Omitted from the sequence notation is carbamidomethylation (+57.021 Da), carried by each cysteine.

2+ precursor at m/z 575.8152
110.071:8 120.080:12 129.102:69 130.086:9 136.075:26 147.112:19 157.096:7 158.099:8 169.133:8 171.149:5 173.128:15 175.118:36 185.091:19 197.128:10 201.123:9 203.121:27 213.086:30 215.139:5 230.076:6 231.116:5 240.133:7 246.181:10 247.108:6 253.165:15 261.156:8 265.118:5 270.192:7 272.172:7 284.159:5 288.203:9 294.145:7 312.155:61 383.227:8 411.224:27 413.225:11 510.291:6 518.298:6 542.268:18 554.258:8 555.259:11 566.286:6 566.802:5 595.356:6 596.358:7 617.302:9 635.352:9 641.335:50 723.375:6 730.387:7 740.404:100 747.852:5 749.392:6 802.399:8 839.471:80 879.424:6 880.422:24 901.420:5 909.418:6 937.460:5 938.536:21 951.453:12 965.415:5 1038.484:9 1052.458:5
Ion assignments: {"y3": 413.225, "y4": 542.268, "y5": 641.335, "y6": 740.404, "y7": 839.471, "y8": 938.536, "y9 2+": 518.298, "b2": 213.086, "b3": 312.155, "b4": 411.224, "b5": 510.291, "y6-NH3": 723.375, "b3-H2O": 294.145, "a2": 185.091, "a3": 284.159, "a4": 383.227, "p-H2O 2+": 566.802, "PV-CO internal": 169.133, "PV internal": 197.128, "imm H": 110.071}
Likeliest peptide: DPVVVVETRH
Match confidence: very high
PTMs: none
Monoisotopic mass: 1149.6142 Da
Mass error: +1.4 ppm
Matched intensity: 50%
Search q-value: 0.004
Measured neutral mass: 1149.616 Da
Residues the ladder does not order: T8-H10

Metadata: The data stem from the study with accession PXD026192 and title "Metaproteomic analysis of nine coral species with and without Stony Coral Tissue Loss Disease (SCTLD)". Metaproteomic survey of the coral holobiont in nine reef-building coral species sampled as apparently healthy colonies or colonies with Stony Coral Tissue Loss Disease (SCTLD), to find molecular traits of disease progression shared across species. The runs here cover six species. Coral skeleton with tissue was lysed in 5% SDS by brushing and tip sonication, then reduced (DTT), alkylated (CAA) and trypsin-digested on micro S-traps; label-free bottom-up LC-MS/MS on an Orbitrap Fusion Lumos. Recorded for this sample: organism: Meandrina meandrites; material: coral nubbin (tissue with skeleton). The peptides result from digestion with trypsin. The instrument used was Orbitrap Fusion Lumos.